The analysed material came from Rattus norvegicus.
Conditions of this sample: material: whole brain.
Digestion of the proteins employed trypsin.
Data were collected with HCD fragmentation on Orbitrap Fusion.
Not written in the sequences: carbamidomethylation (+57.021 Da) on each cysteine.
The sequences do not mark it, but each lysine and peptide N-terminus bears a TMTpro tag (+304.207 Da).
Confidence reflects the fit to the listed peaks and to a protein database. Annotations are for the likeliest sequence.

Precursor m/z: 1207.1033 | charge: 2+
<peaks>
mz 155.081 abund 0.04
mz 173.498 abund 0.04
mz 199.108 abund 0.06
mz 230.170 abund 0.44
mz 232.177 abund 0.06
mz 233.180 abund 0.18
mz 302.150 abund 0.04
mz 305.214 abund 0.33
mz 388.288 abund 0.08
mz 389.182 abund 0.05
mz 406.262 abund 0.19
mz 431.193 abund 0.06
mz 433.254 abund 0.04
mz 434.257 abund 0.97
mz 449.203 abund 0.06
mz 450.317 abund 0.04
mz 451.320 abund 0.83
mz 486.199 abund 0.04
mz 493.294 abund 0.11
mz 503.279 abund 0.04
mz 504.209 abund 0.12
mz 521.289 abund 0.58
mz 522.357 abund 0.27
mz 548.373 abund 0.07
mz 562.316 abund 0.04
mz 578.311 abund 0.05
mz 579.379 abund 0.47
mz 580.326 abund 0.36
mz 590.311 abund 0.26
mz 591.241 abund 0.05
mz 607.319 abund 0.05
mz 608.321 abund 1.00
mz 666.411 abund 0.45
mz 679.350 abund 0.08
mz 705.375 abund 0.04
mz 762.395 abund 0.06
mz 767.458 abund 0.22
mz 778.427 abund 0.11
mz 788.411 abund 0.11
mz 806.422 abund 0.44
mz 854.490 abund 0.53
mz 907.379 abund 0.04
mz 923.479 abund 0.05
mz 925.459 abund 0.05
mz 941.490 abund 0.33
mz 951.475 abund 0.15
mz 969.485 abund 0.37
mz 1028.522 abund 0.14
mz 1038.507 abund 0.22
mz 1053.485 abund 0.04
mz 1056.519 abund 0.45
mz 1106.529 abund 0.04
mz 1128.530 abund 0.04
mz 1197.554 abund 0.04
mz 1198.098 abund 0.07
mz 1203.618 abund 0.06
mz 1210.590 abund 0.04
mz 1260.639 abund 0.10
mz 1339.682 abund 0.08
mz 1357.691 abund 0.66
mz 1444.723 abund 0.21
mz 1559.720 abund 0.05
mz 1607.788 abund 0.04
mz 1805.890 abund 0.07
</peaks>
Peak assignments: y1 451.320 | y2 522.357 | y3 579.379 | y4 666.411 | y5 767.458 | y6 854.490 | y9 1203.618 | y10 1260.639 | y11 1357.691 | y11^2 679.350 | y12 1444.723 | y13 1607.788 | y15 1805.890 | b1 434.257 | b2 521.289 | b3 608.321 | b4 705.375 | b5 806.422 | b6 969.485 | b7 1056.519 | b9 1210.590 | b12 1559.720 | y11-18 1339.682 | b2-18 503.279 | b3-18 590.311 | b5-18 788.411 | b6-18 951.475 | b7-18 1038.507 | a1 406.262 | a2 493.294 | a3 580.326 | a5 778.427 | a6 941.490 | a7 1028.522 | p-18^2 1198.098 | internal PG 155.081 | internal PT 199.108 | internal PGF 302.150 | internal SPGF 389.182 | internal SPTY 449.203 | internal PGFSD 504.209 | internal PGFSDS 591.241 | whole tag 305.214
Proposed sequence: ESSPTYSPGFSDSTSGAK (prob. 99%)
Modifications: only the fixed ones
Calculated mass: 2412.1942 Da
Error: -0.9 ppm
Explained intensity: 87%
From protein: Microtubule-associated protein 1B (Map1b, P15205)
Residues: 1784-1801
Measured neutral mass: 2412.192 Da